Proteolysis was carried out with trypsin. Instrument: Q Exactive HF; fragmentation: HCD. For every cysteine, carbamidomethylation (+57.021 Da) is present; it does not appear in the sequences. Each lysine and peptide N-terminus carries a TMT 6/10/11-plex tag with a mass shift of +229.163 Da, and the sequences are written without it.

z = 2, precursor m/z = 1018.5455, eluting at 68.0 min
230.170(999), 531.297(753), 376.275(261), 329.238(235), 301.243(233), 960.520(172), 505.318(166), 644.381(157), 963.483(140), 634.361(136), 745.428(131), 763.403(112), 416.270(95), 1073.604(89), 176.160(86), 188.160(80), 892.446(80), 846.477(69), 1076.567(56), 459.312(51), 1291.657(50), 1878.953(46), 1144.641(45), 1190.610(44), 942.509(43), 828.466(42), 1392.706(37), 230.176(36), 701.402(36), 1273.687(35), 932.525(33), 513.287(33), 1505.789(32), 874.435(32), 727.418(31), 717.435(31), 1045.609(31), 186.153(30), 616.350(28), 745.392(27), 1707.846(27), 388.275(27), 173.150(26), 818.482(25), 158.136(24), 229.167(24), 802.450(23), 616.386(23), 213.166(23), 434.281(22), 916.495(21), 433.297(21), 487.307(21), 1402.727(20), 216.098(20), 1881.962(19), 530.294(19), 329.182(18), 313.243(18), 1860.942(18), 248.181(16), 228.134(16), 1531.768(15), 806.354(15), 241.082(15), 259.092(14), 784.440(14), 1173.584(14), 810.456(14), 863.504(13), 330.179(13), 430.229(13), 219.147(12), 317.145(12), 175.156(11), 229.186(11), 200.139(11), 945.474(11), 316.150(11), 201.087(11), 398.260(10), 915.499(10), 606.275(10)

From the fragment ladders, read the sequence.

Precursor m/z 1018.5455 at 2+ works out to 2035.076 Da neutral mass.

Series: y; read from: C-terminus; start: water plus a proton (19.018):
y1 376.275: +357.257 = K(+229.16)
y2 505.318: +129.043 = E
y3 634.361: +129.043 = E
y4 763.403: +129.042 = E
y5 892.446: +129.043 = E
y6 963.483: +71.037 = A
y7 1076.567: +113.084 = L/I
y8 1190.610: +114.043 = N
y9 1291.657: +101.047 = T
y10 1392.706: +101.049 = T
y11 1505.789: +113.083 = L/I
y13 1707.846: +202.057 = a gap, perhaps D + S
Subtracting the last y ion from MH+: 328.24 = V with the terminal +229.16

b ions, from the N-terminus, starting at a proton (1.007):
b1 329.238: +328.231 = V with the terminal +229.16
b2 416.270: +87.032 = S
b3 531.297: +115.027 = D
b4 644.381: +113.084 = L/I
b5 745.428: +101.047 = T
b6 846.477: +101.049 = T
b7 960.520: +114.043 = N
b8 1073.604: +113.084 = L/I
b9 1144.641: +71.037 = A
b10 1273.687: +129.046 = E
b11 1402.727: +129.040 = E
b12 1531.768: +129.041 = E
Delta mass, final b ion to full peptide (MH+ minus water): 486.31 = a gap, perhaps E + K(+229.16)

The matching sequence is VSDLTTNLAEEEEK, which has a calculated mass of 2035.073 Da. The mass differences alone cannot distinguish L from I.

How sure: almost certain
Assignments: 230.170 is cleaved tag | 531.297 is b3 | 376.275 is y1 | 329.238 is b1 | 301.243 is a1 | 960.520 is b7 | 505.318 is y2 | 644.381 is b4 | 963.483 is y6 | 634.361 is y3 | 745.428 is b5 | 763.403 is y4 | 416.270 is b2 | 1073.604 is b8 | 892.446 is y5 | 846.477 is b6 | 1076.567 is y7 | 1291.657 is y9 | 1144.641 is b9 | 1190.610 is y8 | 942.509 is b7-H2O | 828.466 is b6-H2O | 1392.706 is y10 | 1273.687 is b10 | 932.525 is a7 | 513.287 is b3-H2O | 1505.789 is y11 | 874.435 is y5-H2O | 727.418 is b5-H2O | 717.435 is a5 | 1045.609 is a8 | 616.350 is y3-H2O | 745.392 is y4-H2O | 1707.846 is y13 | 388.275 is a2 | 818.482 is a6 | 616.386 is a4 | 487.307 is y2-H2O | 1402.727 is b11 | 216.098 is internal TN | 329.182 is internal TNL | 228.134 is internal NL | 1531.768 is b12 | 241.082 is internal EE-H2O | 259.092 is internal EE | 1173.584 is y8-NH3 | 430.229 is internal LTTN | 317.145 is internal TTN | 200.139 is internal NL-CO | 945.474 is y6-H2O | 316.150 is internal SDL | 201.087 is internal AE | 398.260 is b2-H2O